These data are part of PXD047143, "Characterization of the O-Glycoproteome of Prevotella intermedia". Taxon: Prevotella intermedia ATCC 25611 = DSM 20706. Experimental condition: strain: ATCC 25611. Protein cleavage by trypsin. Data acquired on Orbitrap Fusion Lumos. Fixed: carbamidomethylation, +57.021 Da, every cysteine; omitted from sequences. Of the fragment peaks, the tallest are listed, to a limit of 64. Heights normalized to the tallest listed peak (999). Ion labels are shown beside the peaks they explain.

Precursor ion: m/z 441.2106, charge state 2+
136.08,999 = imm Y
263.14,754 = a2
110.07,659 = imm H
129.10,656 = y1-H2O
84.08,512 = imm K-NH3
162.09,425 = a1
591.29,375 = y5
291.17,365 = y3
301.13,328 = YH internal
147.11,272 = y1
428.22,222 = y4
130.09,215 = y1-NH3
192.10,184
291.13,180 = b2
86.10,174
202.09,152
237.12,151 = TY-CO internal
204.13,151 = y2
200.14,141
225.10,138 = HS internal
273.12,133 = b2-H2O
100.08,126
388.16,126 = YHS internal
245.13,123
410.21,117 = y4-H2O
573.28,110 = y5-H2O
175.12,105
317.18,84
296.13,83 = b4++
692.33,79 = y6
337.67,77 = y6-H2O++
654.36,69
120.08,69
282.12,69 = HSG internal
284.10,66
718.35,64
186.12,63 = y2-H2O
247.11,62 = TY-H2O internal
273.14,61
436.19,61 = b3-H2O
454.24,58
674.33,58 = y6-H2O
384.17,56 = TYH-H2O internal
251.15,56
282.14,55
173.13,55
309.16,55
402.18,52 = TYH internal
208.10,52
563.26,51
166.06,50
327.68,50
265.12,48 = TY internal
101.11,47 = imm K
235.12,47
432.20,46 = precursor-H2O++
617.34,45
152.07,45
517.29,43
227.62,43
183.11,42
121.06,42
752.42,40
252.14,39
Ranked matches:
  [+26.0157]-YTYHSGK, fairly high, 90%
Precursor mass error: -1.4 ppm
Share of listed intensity explained: 77%
Bond coverage: 6 of 6